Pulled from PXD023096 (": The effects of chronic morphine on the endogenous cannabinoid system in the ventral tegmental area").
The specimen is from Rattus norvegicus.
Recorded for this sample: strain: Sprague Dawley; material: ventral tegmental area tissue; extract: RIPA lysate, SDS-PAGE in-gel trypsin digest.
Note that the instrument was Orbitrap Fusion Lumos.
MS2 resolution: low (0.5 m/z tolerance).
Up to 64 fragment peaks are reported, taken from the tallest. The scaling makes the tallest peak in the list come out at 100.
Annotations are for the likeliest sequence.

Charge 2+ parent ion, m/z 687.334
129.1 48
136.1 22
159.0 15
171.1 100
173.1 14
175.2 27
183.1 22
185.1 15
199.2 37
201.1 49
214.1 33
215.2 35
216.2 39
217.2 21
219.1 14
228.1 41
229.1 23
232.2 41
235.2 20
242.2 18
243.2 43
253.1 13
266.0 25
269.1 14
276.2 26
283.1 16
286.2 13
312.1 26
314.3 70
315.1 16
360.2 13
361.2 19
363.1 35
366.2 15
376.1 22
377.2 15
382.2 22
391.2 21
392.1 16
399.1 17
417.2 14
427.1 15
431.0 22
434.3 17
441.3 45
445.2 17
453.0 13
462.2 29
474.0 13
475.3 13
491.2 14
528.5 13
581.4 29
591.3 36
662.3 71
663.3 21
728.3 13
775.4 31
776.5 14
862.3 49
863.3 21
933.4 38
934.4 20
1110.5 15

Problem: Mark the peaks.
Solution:
  171.1 a2
  175.2 y1
  199.2 b2
  214.1 y2-H2O
  215.2 y2-NH3
  232.2 y2
  312.1 b3
  361.2 y3
  441.3 b4
  445.2 y4-NH3
  462.2 y4
  591.3 y5
  662.3 y6
  663.3 y6 iso1
  775.4 y7
  776.5 y7 iso1
  862.3 y8
  863.3 y8 iso1
  933.4 y9
  934.4 y9 iso1

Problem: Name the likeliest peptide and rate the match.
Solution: [-17.0265]-QSLEASLAETEGR (99%)

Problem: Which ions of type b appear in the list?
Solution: b2, b3 and b4.

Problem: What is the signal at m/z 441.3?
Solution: The ion observed at m/z 441.3 is b4. It represents the first 4 residues (QSLE), charge 1+.

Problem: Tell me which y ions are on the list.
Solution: y1, y2, y3, y4, y5, y6, y7, y8 and y9.

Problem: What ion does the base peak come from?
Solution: The ion a2 gives the peak at m/z 171.1; it corresponds to the first 2 residues (QS), charge 1+, minus CO.